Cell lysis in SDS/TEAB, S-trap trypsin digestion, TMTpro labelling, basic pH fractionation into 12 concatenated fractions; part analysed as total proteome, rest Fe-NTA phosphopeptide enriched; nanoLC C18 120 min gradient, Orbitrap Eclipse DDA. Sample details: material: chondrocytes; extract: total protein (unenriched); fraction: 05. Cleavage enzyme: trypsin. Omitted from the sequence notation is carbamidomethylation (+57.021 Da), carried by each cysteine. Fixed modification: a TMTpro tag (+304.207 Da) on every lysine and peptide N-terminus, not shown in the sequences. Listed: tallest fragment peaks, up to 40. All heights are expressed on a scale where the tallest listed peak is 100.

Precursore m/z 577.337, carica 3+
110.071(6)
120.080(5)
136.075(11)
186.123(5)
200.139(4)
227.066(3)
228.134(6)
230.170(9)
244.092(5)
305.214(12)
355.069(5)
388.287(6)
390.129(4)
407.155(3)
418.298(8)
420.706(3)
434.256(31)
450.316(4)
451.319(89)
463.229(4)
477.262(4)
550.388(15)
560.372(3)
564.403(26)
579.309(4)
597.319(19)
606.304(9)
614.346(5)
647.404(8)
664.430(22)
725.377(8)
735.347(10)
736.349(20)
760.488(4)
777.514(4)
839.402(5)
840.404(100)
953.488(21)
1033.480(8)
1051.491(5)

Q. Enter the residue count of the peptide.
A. 9 amino acid residues.

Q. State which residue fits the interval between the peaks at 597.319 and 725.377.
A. Spacing 128.058 -> glutamine (Q), residue mass 128.059.

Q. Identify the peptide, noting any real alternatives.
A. {"EYQDLLNVK": "99%"}

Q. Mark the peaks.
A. 136.075 Imm-Y, 200.139 internal LN-CO, 228.134 internal LN, 244.092 internal QD, 305.214 tag ion, 407.155 internal YQD, 434.256 b(1), 451.319 y(1), 550.388 y(2), 579.309 b(2)-H2O, 597.319 b(2), 647.404 y(3)-NH3, 664.430 y(3), 725.377 b(3), 760.488 y(4)-NH3, 777.514 y(4), 840.404 b(4), 953.488 b(5)

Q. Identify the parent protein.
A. Alpha-internexin (Ina, P46660), residues 378 to 386; the same sequence is also encoded elsewhere (other genes: 6).